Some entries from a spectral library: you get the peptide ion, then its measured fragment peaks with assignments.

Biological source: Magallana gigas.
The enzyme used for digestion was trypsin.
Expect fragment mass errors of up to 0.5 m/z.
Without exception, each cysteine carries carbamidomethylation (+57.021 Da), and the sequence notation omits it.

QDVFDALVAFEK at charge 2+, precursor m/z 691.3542
peak_mz=343.26; h=2; ion=b3
peak_mz=423.30; h=6; ion=y3
peak_mz=494.31; h=11; ion=y4
peak_mz=569.61; h=2
peak_mz=578.29; h=3
peak_mz=578.90; h=2
peak_mz=587.30; h=2; ion=b5-H2O
peak_mz=588.26; h=4; ion=b5-NH3
peak_mz=593.34; h=8; ion=y5
peak_mz=594.37; h=3; ion=y5 isotope
peak_mz=606.54; h=2
peak_mz=615.62; h=16
peak_mz=616.41; h=18
peak_mz=628.58; h=2
peak_mz=658.59; h=3
peak_mz=659.36; h=8; ion=b6-NH3
peak_mz=660.43; h=4; ion=b6-NH3 isotope
peak_mz=664.27; h=2
peak_mz=665.22; h=7
peak_mz=671.55; h=4
peak_mz=672.32; h=2
peak_mz=673.49; h=9
peak_mz=674.45; h=3
peak_mz=675.59; h=3
peak_mz=678.80; h=5
peak_mz=679.73; h=4
peak_mz=680.59; h=13
peak_mz=681.52; h=6
peak_mz=682.55; h=100; ion=parent-H2O++
peak_mz=683.42; h=3
peak_mz=699.38; h=2
peak_mz=706.42; h=6; ion=y6
peak_mz=707.46; h=2; ion=y6 isotope
peak_mz=710.50; h=4
peak_mz=711.50; h=5
peak_mz=712.41; h=2
peak_mz=722.42; h=3
peak_mz=772.38; h=5; ion=b7-NH3
peak_mz=773.49; h=2; ion=b7-NH3 isotope
peak_mz=777.65; h=9; ion=y7
peak_mz=778.49; h=3; ion=y7 isotope
peak_mz=791.73; h=2
peak_mz=794.16; h=3
peak_mz=835.23; h=13
peak_mz=839.52; h=7
peak_mz=840.50; h=9
peak_mz=841.55; h=5
peak_mz=869.39; h=3
peak_mz=871.48; h=4; ion=b8-NH3
peak_mz=883.77; h=3
peak_mz=884.41; h=2
peak_mz=888.56; h=3; ion=b8
peak_mz=892.48; h=9; ion=y8
peak_mz=893.45; h=2; ion=y8 isotope
peak_mz=942.50; h=4; ion=b9-NH3
peak_mz=956.41; h=2
peak_mz=960.46; h=2
peak_mz=962.64; h=2
peak_mz=1039.47; h=8; ion=y9
peak_mz=1040.47; h=3; ion=y9 isotope
peak_mz=1057.51; h=3
peak_mz=1121.52; h=2
peak_mz=1138.58; h=3; ion=y10
peak_mz=1156.56; h=9
Conf.: 99%

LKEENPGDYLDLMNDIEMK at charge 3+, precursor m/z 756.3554
peak_mz=566.33; h=31
peak_mz=580.57; h=29; ion=b10++
peak_mz=602.46; h=16
peak_mz=614.45; h=20; ion=b5
peak_mz=625.40; h=23
peak_mz=637.71; h=37; ion=b11++
peak_mz=638.40; h=28
peak_mz=664.50; h=25
peak_mz=683.16; h=18
peak_mz=684.11; h=17
peak_mz=685.53; h=22
peak_mz=693.51; h=20
peak_mz=694.67; h=57; ion=b12++
peak_mz=721.71; h=27
peak_mz=723.49; h=31
peak_mz=724.44; h=22
peak_mz=732.45; h=35
peak_mz=733.39; h=18
peak_mz=738.55; h=46
peak_mz=739.39; h=23
peak_mz=740.55; h=20
peak_mz=744.20; h=20
peak_mz=744.83; h=33
peak_mz=747.42; h=24
peak_mz=748.03; h=17
peak_mz=749.37; h=43; ion=y6
peak_mz=772.60; h=20
peak_mz=816.12; h=44
peak_mz=817.19; h=25
peak_mz=822.45; h=26
peak_mz=827.61; h=29; ion=y14++
peak_mz=836.51; h=19
peak_mz=840.55; h=19
peak_mz=862.48; h=19
peak_mz=865.64; h=23
peak_mz=874.55; h=27; ion=b15++
peak_mz=879.68; h=18
peak_mz=880.45; h=60; ion=y7
peak_mz=881.41; h=29; ion=y7 isotope
peak_mz=883.60; h=17
peak_mz=898.28; h=25
peak_mz=899.27; h=25
peak_mz=900.26; h=16
peak_mz=908.23; h=28
peak_mz=922.67; h=17
peak_mz=931.09; h=37; ion=b16++
peak_mz=948.34; h=26
peak_mz=949.18; h=19
peak_mz=993.47; h=22; ion=y8
peak_mz=995.64; h=40; ion=b17++
peak_mz=996.67; h=17
peak_mz=1003.15; h=36
peak_mz=1003.95; h=17
peak_mz=1012.72; h=100
peak_mz=1013.62; h=53
peak_mz=1018.50; h=17
peak_mz=1033.77; h=27
peak_mz=1046.59; h=27; ion=b9
peak_mz=1061.10; h=26; ion=b18++
peak_mz=1077.27; h=31; ion=y18++
peak_mz=1089.57; h=22
peak_mz=1108.51; h=41; ion=y9
peak_mz=1109.51; h=19; ion=y9 isotope
peak_mz=1160.54; h=19
Conf.: 99%